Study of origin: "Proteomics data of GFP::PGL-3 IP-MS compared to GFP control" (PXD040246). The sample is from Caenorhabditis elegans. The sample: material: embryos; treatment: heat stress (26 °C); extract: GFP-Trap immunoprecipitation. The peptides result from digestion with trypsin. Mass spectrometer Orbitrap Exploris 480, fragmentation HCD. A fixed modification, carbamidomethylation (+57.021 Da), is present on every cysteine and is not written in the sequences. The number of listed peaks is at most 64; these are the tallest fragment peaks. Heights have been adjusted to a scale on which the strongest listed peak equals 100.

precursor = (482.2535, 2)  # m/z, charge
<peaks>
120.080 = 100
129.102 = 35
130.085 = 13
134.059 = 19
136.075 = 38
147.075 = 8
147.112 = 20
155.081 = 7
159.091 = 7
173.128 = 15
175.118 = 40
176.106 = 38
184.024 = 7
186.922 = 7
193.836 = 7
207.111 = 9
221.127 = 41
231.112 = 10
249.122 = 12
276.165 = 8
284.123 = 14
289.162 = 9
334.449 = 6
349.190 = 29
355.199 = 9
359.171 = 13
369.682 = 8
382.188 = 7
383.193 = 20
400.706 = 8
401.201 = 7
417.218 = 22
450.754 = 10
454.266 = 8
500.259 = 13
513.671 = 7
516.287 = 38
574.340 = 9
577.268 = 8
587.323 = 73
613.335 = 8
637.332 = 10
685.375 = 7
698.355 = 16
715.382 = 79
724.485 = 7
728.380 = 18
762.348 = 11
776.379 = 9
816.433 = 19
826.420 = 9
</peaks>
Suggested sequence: FTQAVQNR (99%)
Molecular formula: C41H66N14O13; Calculated mass: 962.4934 Da; Intensity explained: 50%; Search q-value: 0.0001; Order not shown by the fragments: none
Peaks accounted for:
120.080 → F immonium
715.382 → y6
587.323 → y5
221.127 → a2
175.118 → y1
516.287 → y4
417.218 → y3
816.433 → y7
698.355 → y6-NH3
359.171 → b3-H2O
249.122 → b2
231.112 → b2-H2O
289.162 → y2